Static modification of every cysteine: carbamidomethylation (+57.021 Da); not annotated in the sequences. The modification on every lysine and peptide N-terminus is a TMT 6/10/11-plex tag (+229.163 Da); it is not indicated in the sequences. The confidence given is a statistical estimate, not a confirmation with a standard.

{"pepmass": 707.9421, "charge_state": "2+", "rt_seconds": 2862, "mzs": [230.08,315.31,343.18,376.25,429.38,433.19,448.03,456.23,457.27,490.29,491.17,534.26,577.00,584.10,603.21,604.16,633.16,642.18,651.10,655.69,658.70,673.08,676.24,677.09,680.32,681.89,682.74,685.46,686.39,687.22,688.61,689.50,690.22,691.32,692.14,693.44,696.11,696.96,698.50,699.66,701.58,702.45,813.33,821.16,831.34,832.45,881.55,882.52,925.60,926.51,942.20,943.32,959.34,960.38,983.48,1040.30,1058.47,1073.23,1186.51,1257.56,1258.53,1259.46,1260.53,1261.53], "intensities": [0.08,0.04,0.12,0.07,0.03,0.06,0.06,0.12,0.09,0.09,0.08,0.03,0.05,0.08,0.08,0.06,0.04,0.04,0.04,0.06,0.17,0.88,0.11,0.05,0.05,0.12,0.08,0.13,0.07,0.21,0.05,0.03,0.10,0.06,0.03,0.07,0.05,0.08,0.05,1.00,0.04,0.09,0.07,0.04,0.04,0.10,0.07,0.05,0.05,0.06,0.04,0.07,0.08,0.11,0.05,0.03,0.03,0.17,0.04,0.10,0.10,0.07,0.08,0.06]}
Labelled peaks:
315.31 a(1)
343.18 b(1)
376.25 y(1)
433.19 y(2)
456.23 b(2)
490.29 y(3)
584.10 b(3)
603.21 y(4)
680.32 b(4)-18
698.50 b(4)
699.66 precursor-17(2+)
813.33 y(6)-18
831.34 y(6)
925.60 b(6)
959.34 y(7)
Peptide call: LIQNNLGGK, 0.99
Elemental formula: C57[13C]8H113N15[15N]2O17
Calculated mass: 1413.8709 Da
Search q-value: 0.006
Protein's organism: Mus musculus

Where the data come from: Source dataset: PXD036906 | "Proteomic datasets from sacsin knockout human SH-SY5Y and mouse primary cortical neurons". The sample is from Mus musculus. The sample was digested using trypsin. The technique used to fragment the peptides was CID. Fragment tolerance: 0.5 m/z.